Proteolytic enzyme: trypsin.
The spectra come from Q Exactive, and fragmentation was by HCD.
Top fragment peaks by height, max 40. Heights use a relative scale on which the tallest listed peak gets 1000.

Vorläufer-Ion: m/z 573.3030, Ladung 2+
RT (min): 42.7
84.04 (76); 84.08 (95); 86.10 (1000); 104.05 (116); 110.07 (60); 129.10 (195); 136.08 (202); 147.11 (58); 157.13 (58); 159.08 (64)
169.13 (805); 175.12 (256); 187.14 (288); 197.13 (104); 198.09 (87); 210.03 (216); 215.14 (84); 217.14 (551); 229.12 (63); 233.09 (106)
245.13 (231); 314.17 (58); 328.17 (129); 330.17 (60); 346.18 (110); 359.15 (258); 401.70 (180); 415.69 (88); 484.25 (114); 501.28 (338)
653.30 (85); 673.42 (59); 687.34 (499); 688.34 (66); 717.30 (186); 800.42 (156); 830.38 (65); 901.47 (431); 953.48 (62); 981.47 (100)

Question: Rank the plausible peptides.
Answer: LMTLDAPTQR
Match confidence: very strong

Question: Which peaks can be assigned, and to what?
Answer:
y1+ +R: 175.12
y4+ +PTQ: 501.28
y6+ +DA: 687.34
y7+ +L: 800.42
y8+ +T: 901.47
b2+ +LM: 245.13
b3+ +T: 346.18
y4-NH3+: 484.25
b3-H2O+: 328.17
b9-H2O+: 953.48
a2+: 217.14
internal-TL-CO: 187.14
internal-TL-H2O: 197.13
internal-TL: 215.14
internal-LD: 229.12
internal-MT: 233.09
internal-TLD: 330.17
immonium Q-NH3: 84.04
immonium L/I: 86.10
immonium M: 104.05

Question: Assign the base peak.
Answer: Ion: immonium L/I. m/z: 86.10. Corresponds to the immonium ion of leucine or isoleucine.

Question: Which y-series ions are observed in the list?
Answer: y1, y4, y6, y7 and y8.

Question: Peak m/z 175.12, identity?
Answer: The peak at m/z 175.12 is assigned to y1+, which represents the last residue (R), charge 1+.